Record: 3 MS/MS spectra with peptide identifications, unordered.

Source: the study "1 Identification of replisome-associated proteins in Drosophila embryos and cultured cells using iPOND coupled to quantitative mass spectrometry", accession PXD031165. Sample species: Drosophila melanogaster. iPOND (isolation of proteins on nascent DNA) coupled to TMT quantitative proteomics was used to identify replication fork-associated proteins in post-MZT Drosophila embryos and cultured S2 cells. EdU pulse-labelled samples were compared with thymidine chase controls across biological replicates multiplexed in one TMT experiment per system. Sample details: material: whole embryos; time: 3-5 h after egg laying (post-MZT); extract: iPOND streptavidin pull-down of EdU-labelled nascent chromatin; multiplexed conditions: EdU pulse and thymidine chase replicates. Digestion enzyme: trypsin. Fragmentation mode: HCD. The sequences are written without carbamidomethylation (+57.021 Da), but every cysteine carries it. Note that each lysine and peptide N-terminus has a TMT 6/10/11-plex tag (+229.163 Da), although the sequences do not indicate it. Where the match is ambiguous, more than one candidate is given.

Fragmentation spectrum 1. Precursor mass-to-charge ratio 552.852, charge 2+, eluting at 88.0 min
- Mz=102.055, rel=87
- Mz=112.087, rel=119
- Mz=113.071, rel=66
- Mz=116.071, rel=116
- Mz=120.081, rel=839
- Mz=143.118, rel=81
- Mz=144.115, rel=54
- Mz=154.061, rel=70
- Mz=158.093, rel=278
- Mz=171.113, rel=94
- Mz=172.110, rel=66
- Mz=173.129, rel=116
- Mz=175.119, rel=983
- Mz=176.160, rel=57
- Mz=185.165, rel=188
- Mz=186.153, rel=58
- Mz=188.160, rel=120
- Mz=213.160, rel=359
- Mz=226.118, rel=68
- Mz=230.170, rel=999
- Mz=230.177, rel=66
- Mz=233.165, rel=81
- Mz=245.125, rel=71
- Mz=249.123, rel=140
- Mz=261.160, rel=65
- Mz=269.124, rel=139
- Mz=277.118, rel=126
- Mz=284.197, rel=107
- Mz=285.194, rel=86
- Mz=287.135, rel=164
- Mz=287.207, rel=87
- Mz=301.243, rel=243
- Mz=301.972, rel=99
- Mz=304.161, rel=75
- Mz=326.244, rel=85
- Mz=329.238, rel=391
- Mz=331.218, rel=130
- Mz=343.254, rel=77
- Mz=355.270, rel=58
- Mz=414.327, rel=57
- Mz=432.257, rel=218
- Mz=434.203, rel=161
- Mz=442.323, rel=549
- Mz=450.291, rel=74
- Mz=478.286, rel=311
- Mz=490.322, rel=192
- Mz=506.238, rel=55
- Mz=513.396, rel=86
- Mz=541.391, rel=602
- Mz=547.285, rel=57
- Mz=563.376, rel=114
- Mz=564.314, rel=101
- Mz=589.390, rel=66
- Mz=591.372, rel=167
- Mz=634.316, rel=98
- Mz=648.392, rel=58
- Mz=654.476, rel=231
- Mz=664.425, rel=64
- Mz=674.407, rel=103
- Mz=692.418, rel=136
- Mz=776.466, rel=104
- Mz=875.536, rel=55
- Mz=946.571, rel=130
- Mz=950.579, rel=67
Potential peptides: {"VLVLFER": "99%"}
Mods: only the fixed ones
Intensity explained: 65%
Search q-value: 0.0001
Peak annotations:
- Mz=102.055, rel=87, ann=immonium E
- Mz=112.087, rel=119, ann=immonium R-NH3
- Mz=113.071, rel=66, ann=?
- Mz=116.071, rel=116, ann=?
- Mz=120.081, rel=839, ann=immonium F
- Mz=143.118, rel=81, ann=?
- Mz=144.115, rel=54, ann=?
- Mz=154.061, rel=70, ann=?
- Mz=158.093, rel=278, ann=y1-NH3
- Mz=171.113, rel=94, ann=?
- Mz=172.110, rel=66, ann=?
- Mz=173.129, rel=116, ann=?
- Mz=175.119, rel=983, ann=y1
- Mz=176.160, rel=57, ann=?
- Mz=185.165, rel=188, ann=internal-LV-CO
- Mz=186.153, rel=58, ann=?
- Mz=188.160, rel=120, ann=?
- Mz=213.160, rel=359, ann=internal-LV
- Mz=226.118, rel=68, ann=?
- Mz=230.170, rel=999, ann=whole tag
- Mz=230.177, rel=66, ann=?
- Mz=233.165, rel=81, ann=internal-LF-CO
- Mz=245.125, rel=71, ann=?
- Mz=249.123, rel=140, ann=internal-FE-CO
- Mz=261.160, rel=65, ann=internal-LF
- Mz=269.124, rel=139, ann=?
- Mz=277.118, rel=126, ann=internal-FE
- Mz=284.197, rel=107, ann=?
- Mz=285.194, rel=86, ann=?
- Mz=287.135, rel=164, ann=y2-NH3
- Mz=287.207, rel=87, ann=?
- Mz=301.243, rel=243, ann=a1
- Mz=301.972, rel=99, ann=?
- Mz=304.161, rel=75, ann=y2
- Mz=326.244, rel=85, ann=internal-LVL
- Mz=329.238, rel=391, ann=b1
- Mz=331.218, rel=130, ann=?
- Mz=343.254, rel=77, ann=?
- Mz=355.270, rel=58, ann=?
- Mz=414.327, rel=57, ann=a2
- Mz=432.257, rel=218, ann=?
- Mz=434.203, rel=161, ann=y3-NH3
- Mz=442.323, rel=549, ann=b2
- Mz=450.291, rel=74, ann=?
- Mz=478.286, rel=311, ann=?
- Mz=490.322, rel=192, ann=?
- Mz=506.238, rel=55, ann=?
- Mz=513.396, rel=86, ann=a3
- Mz=541.391, rel=602, ann=b3
- Mz=547.285, rel=57, ann=y4-NH3
- Mz=563.376, rel=114, ann=?
- Mz=564.314, rel=101, ann=y4
- Mz=589.390, rel=66, ann=?
- Mz=591.372, rel=167, ann=?
- Mz=634.316, rel=98, ann=?
- Mz=648.392, rel=58, ann=?
- Mz=654.476, rel=231, ann=b4
- Mz=664.425, rel=64, ann=?
- Mz=674.407, rel=103, ann=?
- Mz=692.418, rel=136, ann=?
- Mz=776.466, rel=104, ann=y6
- Mz=875.536, rel=55, ann=?
- Mz=946.571, rel=130, ann=?
- Mz=950.579, rel=67, ann=?

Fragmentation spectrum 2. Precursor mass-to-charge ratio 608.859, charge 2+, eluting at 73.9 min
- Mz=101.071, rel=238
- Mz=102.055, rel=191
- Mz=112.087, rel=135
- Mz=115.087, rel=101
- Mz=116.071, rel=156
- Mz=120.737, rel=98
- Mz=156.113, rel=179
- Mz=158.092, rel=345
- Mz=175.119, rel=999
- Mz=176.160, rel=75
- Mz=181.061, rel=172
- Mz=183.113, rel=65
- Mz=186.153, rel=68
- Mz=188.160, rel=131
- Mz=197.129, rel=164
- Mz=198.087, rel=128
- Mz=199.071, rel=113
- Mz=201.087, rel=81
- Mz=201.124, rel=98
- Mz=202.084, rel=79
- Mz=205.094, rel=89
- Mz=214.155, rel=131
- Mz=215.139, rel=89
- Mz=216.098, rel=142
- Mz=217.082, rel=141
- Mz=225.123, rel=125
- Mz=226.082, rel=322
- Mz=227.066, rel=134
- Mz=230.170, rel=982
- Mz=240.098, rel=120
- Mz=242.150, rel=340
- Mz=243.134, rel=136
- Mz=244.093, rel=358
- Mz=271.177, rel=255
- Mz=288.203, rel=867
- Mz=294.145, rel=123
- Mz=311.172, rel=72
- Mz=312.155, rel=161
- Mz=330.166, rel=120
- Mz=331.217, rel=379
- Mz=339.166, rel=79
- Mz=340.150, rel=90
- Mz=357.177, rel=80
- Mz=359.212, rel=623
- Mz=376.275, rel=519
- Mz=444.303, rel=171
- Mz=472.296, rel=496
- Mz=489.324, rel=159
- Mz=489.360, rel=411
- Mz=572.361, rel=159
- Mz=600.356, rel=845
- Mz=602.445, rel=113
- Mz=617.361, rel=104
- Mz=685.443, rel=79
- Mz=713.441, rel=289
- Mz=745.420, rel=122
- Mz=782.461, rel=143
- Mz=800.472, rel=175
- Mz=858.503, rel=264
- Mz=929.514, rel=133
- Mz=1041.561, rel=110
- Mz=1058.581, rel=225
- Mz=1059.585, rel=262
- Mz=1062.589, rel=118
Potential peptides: {"EIQLSELR": "99%"}
Mods: only the fixed ones
Intensity explained: 66%
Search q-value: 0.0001
Species: Drosophila melanogaster
Peak annotations:
- Mz=101.071, rel=238, ann=immonium Q
- Mz=102.055, rel=191, ann=immonium E
- Mz=112.087, rel=135, ann=immonium R-NH3
- Mz=115.087, rel=101, ann=?
- Mz=116.071, rel=156, ann=?
- Mz=120.737, rel=98, ann=?
- Mz=156.113, rel=179, ann=?
- Mz=158.092, rel=345, ann=y1-NH3
- Mz=175.119, rel=999, ann=y1
- Mz=176.160, rel=75, ann=?
- Mz=181.061, rel=172, ann=?
- Mz=183.113, rel=65, ann=internal-LS-H2O
- Mz=186.153, rel=68, ann=?
- Mz=188.160, rel=131, ann=?
- Mz=197.129, rel=164, ann=?
- Mz=198.087, rel=128, ann=?
- Mz=199.071, rel=113, ann=internal-SE-H2O
- Mz=201.087, rel=81, ann=?
- Mz=201.124, rel=98, ann=internal-LS
- Mz=202.084, rel=79, ann=?
- Mz=205.094, rel=89, ann=?
- Mz=214.155, rel=131, ann=internal-IQ-CO
- Mz=215.139, rel=89, ann=internal-EL-CO
- Mz=216.098, rel=142, ann=?
- Mz=217.082, rel=141, ann=internal-SE
- Mz=225.123, rel=125, ann=internal-EL-H2O
- Mz=226.082, rel=322, ann=?
- Mz=227.066, rel=134, ann=?
- Mz=230.170, rel=982, ann=whole tag
- Mz=240.098, rel=120, ann=?
- Mz=242.150, rel=340, ann=internal-IQ
- Mz=243.134, rel=136, ann=internal-EL
- Mz=244.093, rel=358, ann=?
- Mz=271.177, rel=255, ann=y2-NH3
- Mz=288.203, rel=867, ann=y2
- Mz=294.145, rel=123, ann=?
- Mz=311.172, rel=72, ann=?
- Mz=312.155, rel=161, ann=internal-LSE-H2O
- Mz=330.166, rel=120, ann=internal-LSE
- Mz=331.217, rel=379, ann=a1
- Mz=339.166, rel=79, ann=?
- Mz=340.150, rel=90, ann=?
- Mz=357.177, rel=80, ann=?
- Mz=359.212, rel=623, ann=b1
- Mz=376.275, rel=519, ann=?
- Mz=444.303, rel=171, ann=a2
- Mz=472.296, rel=496, ann=b2
- Mz=489.324, rel=159, ann=?
- Mz=489.360, rel=411, ann=?
- Mz=572.361, rel=159, ann=a3
- Mz=600.356, rel=845, ann=b3
- Mz=602.445, rel=113, ann=?
- Mz=617.361, rel=104, ann=y5
- Mz=685.443, rel=79, ann=a4
- Mz=713.441, rel=289, ann=b4
- Mz=745.420, rel=122, ann=y6
- Mz=782.461, rel=143, ann=b5-H2O
- Mz=800.472, rel=175, ann=b5
- Mz=858.503, rel=264, ann=y7
- Mz=929.514, rel=133, ann=b6
- Mz=1041.561, rel=110, ann=?
- Mz=1058.581, rel=225, ann=?
- Mz=1059.585, rel=262, ann=?
- Mz=1062.589, rel=118, ann=?

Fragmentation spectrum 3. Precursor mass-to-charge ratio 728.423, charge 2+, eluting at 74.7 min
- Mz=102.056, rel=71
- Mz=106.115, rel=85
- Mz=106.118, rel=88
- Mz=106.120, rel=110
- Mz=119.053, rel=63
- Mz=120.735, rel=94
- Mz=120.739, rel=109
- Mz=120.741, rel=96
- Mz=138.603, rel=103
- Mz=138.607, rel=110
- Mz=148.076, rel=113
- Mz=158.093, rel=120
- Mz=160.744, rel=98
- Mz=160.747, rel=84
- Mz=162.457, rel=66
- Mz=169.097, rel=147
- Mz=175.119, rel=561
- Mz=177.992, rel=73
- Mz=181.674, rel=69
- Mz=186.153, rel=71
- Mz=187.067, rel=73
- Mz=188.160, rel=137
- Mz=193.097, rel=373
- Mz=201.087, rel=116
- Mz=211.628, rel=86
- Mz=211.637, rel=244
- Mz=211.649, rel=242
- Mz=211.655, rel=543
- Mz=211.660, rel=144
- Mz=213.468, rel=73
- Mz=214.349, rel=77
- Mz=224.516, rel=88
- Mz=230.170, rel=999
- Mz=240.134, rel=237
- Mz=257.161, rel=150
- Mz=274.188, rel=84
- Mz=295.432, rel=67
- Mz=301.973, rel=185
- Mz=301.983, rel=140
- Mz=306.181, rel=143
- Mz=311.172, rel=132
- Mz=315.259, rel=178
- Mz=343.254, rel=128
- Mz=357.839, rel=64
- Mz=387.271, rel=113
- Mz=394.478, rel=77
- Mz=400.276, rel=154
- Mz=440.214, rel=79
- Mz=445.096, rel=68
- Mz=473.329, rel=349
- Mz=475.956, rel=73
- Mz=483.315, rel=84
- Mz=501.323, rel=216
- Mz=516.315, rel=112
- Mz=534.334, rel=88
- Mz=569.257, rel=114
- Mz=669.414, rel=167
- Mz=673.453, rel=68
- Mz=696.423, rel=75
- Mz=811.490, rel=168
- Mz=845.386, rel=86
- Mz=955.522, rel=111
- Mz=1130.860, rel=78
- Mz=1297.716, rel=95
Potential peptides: {"LGTPAAAEELVR": "99%"}
Mods: only the fixed ones
Intensity explained: 46%
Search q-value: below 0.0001
Species: Drosophila melanogaster
Peak annotations:
- Mz=102.056, rel=71, ann=immonium E
- Mz=106.115, rel=85, ann=?
- Mz=106.118, rel=88, ann=?
- Mz=106.120, rel=110, ann=?
- Mz=119.053, rel=63, ann=?
- Mz=120.735, rel=94, ann=?
- Mz=120.739, rel=109, ann=?
- Mz=120.741, rel=96, ann=?
- Mz=138.603, rel=103, ann=?
- Mz=138.607, rel=110, ann=?
- Mz=148.076, rel=113, ann=?
- Mz=158.093, rel=120, ann=y1-NH3
- Mz=160.744, rel=98, ann=?
- Mz=160.747, rel=84, ann=?
- Mz=162.457, rel=66, ann=?
- Mz=169.097, rel=147, ann=?
- Mz=175.119, rel=561, ann=y1
- Mz=177.992, rel=73, ann=?
- Mz=181.674, rel=69, ann=?
- Mz=186.153, rel=71, ann=?
- Mz=187.067, rel=73, ann=?
- Mz=188.160, rel=137, ann=?
- Mz=193.097, rel=373, ann=?
- Mz=201.087, rel=116, ann=?
- Mz=211.628, rel=86, ann=?
- Mz=211.637, rel=244, ann=?
- Mz=211.649, rel=242, ann=?
- Mz=211.655, rel=543, ann=?
- Mz=211.660, rel=144, ann=?
- Mz=213.468, rel=73, ann=?
- Mz=214.349, rel=77, ann=?
- Mz=224.516, rel=88, ann=?
- Mz=230.170, rel=999, ann=whole tag
- Mz=240.134, rel=237, ann=internal-PAA
- Mz=257.161, rel=150, ann=y2-NH3
- Mz=274.188, rel=84, ann=y2
- Mz=295.432, rel=67, ann=?
- Mz=301.973, rel=185, ann=?
- Mz=301.983, rel=140, ann=?
- Mz=306.181, rel=143, ann=?
- Mz=311.172, rel=132, ann=internal-PAAA
- Mz=315.259, rel=178, ann=a1
- Mz=343.254, rel=128, ann=b1
- Mz=357.839, rel=64, ann=?
- Mz=387.271, rel=113, ann=y3
- Mz=394.478, rel=77, ann=?
- Mz=400.276, rel=154, ann=b2
- Mz=440.214, rel=79, ann=internal-PAAAE
- Mz=445.096, rel=68, ann=?
- Mz=473.329, rel=349, ann=a3
- Mz=475.956, rel=73, ann=?
- Mz=483.315, rel=84, ann=b3-H2O
- Mz=501.323, rel=216, ann=b3
- Mz=516.315, rel=112, ann=y4
- Mz=534.334, rel=88, ann=?
- Mz=569.257, rel=114, ann=internal-PAAAEE
- Mz=669.414, rel=167, ann=b5
- Mz=673.453, rel=68, ann=?
- Mz=696.423, rel=75, ann=?
- Mz=811.490, rel=168, ann=b7
- Mz=845.386, rel=86, ann=?
- Mz=955.522, rel=111, ann=y9
- Mz=1130.860, rel=78, ann=?
- Mz=1297.716, rel=95, ann=?